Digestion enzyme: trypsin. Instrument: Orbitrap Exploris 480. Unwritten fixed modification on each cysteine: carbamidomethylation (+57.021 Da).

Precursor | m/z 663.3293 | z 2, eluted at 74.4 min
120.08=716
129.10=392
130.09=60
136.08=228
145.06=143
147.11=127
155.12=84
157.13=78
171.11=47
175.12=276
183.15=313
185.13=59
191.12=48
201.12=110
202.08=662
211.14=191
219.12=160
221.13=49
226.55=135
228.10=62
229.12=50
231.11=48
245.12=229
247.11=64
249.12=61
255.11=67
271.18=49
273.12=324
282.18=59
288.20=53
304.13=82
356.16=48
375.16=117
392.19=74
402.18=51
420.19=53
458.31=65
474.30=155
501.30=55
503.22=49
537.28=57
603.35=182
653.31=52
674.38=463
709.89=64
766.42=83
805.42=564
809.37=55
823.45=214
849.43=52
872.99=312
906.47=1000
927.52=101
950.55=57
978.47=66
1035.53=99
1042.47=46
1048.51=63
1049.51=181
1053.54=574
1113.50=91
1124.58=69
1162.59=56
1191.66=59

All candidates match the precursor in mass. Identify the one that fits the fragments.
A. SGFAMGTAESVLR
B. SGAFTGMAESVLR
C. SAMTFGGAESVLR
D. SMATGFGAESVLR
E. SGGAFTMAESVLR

The answer is E. Ion types: b and y; matched: 6 for A, 7 for B, 5 for C, 5 for D and 13 for E.

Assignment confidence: 99%
Peak identities:
* 175.12 = y1
* 288.20 = y2
* 474.30 = y4
* 603.35 = y5
* 674.38 = y6
* 805.42 = y7
* 906.47 = y8
* 1053.54 = y9
* 1124.58 = y10
* 145.06 = b2
* 202.08 = b3
* 273.12 = b4
* 420.19 = b5
* 271.18 = y2-NH3
* 1035.53 = y9-H2O
* 255.11 = b4-H2O
* 402.18 = b5-H2O
* 503.22 = b6-H2O
* 245.12 = a4
* 392.19 = a5
* 221.13 = FT-CO internal
* 231.11 = FT-H2O internal
* 249.12 = FT internal
* 120.08 = Imm-F